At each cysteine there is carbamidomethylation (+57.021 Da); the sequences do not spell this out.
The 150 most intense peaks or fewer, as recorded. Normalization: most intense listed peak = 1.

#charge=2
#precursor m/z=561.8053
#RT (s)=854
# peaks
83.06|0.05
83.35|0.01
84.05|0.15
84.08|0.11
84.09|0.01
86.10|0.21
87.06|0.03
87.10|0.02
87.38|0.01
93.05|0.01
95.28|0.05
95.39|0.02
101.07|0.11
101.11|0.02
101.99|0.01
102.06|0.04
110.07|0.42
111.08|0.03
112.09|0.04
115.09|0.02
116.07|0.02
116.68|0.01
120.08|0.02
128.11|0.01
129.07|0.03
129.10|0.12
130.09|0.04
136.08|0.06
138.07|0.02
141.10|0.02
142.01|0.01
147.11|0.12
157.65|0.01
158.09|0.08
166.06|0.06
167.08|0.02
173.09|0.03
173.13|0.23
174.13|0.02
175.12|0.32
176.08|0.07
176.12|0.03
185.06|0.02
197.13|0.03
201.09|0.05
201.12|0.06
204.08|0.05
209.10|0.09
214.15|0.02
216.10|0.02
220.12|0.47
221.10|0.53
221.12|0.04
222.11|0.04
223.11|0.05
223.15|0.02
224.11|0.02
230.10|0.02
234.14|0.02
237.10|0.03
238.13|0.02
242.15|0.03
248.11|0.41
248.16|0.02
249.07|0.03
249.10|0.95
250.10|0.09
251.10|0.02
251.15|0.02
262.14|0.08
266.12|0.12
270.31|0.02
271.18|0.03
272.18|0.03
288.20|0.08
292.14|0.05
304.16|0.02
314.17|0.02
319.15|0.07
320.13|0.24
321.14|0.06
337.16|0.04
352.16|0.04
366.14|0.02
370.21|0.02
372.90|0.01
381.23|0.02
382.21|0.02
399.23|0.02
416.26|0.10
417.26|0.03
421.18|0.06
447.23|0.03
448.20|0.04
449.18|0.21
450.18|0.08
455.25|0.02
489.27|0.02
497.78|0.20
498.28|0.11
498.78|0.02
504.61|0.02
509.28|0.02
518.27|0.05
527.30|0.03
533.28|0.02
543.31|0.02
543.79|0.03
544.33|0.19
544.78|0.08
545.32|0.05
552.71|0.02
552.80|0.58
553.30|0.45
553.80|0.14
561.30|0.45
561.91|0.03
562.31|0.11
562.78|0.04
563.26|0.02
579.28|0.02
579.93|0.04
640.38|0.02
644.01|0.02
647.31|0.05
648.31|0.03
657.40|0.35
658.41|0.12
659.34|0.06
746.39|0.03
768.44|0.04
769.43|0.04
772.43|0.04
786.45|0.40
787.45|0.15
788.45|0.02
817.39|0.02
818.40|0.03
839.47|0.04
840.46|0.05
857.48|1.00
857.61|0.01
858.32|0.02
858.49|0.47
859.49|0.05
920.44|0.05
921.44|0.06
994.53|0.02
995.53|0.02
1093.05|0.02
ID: QHAELQQLR
How sure: near certain
Calculated mass: 1121.5942 Da | Backbone bonds with an ion: 8 of 8 | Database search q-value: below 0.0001 | Precursor neutral mass: 1121.596 Da | Stretches of unproven order: none
Peak annotations:
imm E-H2O	84.05
imm L/I	86.10
imm L/I M+1	87.10
a1	101.07
imm E	102.06
imm H	110.07
imm H M+1	111.08
imm R-NH3	112.09
y1-NH3	158.09
int. AE-CO	173.09
y1	175.12
y1 M+1	176.12
int. AE	201.09
int. HA	209.10
int. LQ-CO	214.15
a2	238.13
int. LQ	242.15
b2-H2O	248.11
b2-NH3	249.10
b2-NH3 M+1	250.10
b2-NH3 M+2	251.10
b2	266.12
y2-NH3	271.18
y2	288.20
int. AEL	314.17
b3-H2O	319.15
b3-NH3	320.13
b3-NH3 M+1	321.14
b3	337.16
int. LQQ	370.21
y3-NH3	399.23
y3	416.26
y3 M+1	417.26
b4-H2O	448.20
b4-NH3	449.18
b4-NH3 M+1	450.18
y8++	497.78
y8++ M+1	498.28
y8++ M+2	498.78
y4-NH3	527.30
y4	544.33
parent-H2O++	552.80
parent-H2O++ M+1	553.30
parent-H2O++ M+2	553.80
b5	579.28
y5-NH3	640.38
y5	657.40
y5 M+1	658.41
y6-H2O	768.44
y6-NH3	769.43
y6	786.45
y6 M+1	787.45
y6 M+2	788.45
b7-H2O	817.39
y7-H2O	839.47
y7-NH3	840.46
y7	857.48
y7 M+1	858.49
y7 M+2	859.49
Another precursor seems to contribute: SISSVEAANSR (2+, m/z 560.78): b2 201.12, y4 447.23, y5 518.27, y6 647.31, y9 920.44

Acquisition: Digestion of the proteins employed trypsin. The data were collected using HCD fragmentation.